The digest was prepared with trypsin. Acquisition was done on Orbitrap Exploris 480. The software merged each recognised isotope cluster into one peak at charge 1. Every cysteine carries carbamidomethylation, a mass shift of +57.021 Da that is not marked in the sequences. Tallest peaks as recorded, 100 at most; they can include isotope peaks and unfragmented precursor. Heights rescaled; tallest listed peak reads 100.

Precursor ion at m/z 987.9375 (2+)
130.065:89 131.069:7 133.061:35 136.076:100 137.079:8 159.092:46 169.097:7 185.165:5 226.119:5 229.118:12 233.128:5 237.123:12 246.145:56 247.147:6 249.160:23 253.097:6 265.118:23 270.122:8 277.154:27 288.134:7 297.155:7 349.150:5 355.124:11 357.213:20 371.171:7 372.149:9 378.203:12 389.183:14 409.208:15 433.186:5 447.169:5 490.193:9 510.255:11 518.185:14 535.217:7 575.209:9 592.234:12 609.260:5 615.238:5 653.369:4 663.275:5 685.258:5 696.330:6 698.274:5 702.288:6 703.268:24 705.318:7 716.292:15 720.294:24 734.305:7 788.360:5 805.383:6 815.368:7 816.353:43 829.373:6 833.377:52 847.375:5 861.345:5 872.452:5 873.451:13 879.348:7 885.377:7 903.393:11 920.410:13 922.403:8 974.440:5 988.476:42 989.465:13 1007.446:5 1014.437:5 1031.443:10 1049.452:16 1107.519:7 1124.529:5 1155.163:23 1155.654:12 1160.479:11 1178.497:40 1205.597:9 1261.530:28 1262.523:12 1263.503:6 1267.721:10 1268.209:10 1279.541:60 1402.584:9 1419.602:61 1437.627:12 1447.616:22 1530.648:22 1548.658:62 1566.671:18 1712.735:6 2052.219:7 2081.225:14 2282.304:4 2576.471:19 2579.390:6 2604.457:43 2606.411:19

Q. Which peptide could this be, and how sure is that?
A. QGADYGQISEETWTYLN, very high, 99%

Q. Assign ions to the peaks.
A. y1 = 133.06; y2 = 246.15; y3 = 409.21; y4 = 510.26; y5 = 696.33; b4 = 372.15; b5 = 535.22; b6 = 592.23; b7 = 720.29; b8 = 833.38; b9 = 920.41; b10 = 1049.45; b11 = 1178.50; b12 = 1279.54; b14 = 1566.67; y2-NH3 = 229.12; b4-NH3 = 355.12; b5-NH3 = 518.19; b6-NH3 = 575.21; b7-H2O = 702.29; b7-NH3 = 703.27; b8-H2O = 815.37; b8-NH3 = 816.35; b10-H2O = 1031.44; b11-H2O = 1160.48; b12-H2O = 1261.53; b13-H2O = 1447.62; b14-H2O = 1548.66; a8 = 805.38; internal TY-CO = 237.12; internal YL-CO = 249.16; internal TY = 265.12; internal TW-H2O = 270.12; internal YL = 277.15; internal TW = 288.13; internal YGQ = 349.15; internal TWT-H2O = 371.17; internal TYL = 378.20; internal TWT = 389.18; internal SEET = 447.17; imm(Y) = 136.08; imm(W) = 159.09; imm(Y) isotope = 137.08; y2 isotope = 247.15; b12-H2O isotope = 1262.52